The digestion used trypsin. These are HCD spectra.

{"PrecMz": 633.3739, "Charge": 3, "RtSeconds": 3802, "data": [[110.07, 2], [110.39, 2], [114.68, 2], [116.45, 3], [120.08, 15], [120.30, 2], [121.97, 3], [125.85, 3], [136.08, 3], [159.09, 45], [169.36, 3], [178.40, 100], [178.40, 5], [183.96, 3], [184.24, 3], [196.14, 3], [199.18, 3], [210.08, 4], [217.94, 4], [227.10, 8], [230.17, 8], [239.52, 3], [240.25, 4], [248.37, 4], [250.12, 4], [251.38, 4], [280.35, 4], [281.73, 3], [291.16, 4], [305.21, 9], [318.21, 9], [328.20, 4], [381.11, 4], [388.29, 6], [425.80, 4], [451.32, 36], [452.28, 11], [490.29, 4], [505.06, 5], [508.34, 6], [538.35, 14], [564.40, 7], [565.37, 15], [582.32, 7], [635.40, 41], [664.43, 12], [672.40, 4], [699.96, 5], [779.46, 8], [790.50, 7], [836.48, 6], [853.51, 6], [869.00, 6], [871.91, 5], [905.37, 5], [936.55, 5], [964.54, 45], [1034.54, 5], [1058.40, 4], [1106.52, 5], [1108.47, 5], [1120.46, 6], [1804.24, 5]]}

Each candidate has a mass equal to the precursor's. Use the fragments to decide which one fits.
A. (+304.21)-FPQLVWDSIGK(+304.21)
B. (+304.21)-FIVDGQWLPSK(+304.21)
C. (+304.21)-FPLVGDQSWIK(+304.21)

Answer B: (+304.21)-FIVDGQWLPSK(+304.21). Count of matched b and y ions: 3 for A, 10 for B and 3 for C.

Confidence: 0.99
Fragment annotation: 159.09 imm. W, 964.54 b6, 635.40 y3, 451.32 y1, 565.37 b2, 120.08 imm. F, 538.35 y2, 664.43 b3, 452.28 b1, 318.21 y3²⁺, 305.21 tag ion, 779.46 b4, 836.48 b5, 936.55 a6